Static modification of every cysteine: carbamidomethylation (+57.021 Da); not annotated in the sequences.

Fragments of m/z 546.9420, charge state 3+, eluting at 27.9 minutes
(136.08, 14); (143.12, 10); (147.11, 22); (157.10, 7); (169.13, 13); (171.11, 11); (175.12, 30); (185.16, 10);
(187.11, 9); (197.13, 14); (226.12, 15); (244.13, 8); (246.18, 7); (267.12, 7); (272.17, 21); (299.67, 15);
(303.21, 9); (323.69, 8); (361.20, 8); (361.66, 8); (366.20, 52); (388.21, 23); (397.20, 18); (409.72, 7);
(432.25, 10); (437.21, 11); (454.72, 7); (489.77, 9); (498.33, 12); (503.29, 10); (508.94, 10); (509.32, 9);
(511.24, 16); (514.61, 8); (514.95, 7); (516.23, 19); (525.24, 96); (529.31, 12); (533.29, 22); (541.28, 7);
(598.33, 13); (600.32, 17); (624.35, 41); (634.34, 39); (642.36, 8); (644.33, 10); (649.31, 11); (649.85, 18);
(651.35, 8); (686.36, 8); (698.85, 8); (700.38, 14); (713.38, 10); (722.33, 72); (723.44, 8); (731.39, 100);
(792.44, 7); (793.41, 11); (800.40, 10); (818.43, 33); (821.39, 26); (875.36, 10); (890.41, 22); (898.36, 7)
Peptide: VIRS(+79.97)ADVSPTTEGVK
Chance of being right: 99%
Elemental formula: C66H116N19O27P
Calculated monoisotopic mass: 1637.8026 Da
Share of listed intensity explained: 48%
Bond coverage: 9 of 14
Order not fixed by the main ion series: V1-D6
Marked peaks:
731.39,y7
722.33,b6
366.20,y7²⁺
624.35,b6-H3PO4
634.34,y6
818.43,y8
821.39,b7
533.29,y5
890.41,b8-H2O
147.11,y1
713.38,y7-H2O
800.40,y8-H2O
432.25,y4
185.16,a2
303.21,y3
187.11,int(VS)
509.32,b5-H3PO4
361.66,b6²⁺
409.72,y8²⁺
157.10,int(GV)
246.18,y2
454.72,b8²⁺
541.28,p-NH3³⁺

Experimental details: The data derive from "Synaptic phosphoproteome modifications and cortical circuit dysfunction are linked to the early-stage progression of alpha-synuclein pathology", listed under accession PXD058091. The sample was obtained from Mus musculus. Sample details: strain: C57; material: sensorimotor cortex homogenate; treatment: alpha-synuclein preformed fibrils; time: 3 months post-injection; extract: phosphopeptide enrichment (PolyMAC). Digestion was done with trypsin. These are HCD spectra acquired on Orbitrap Fusion Lumos.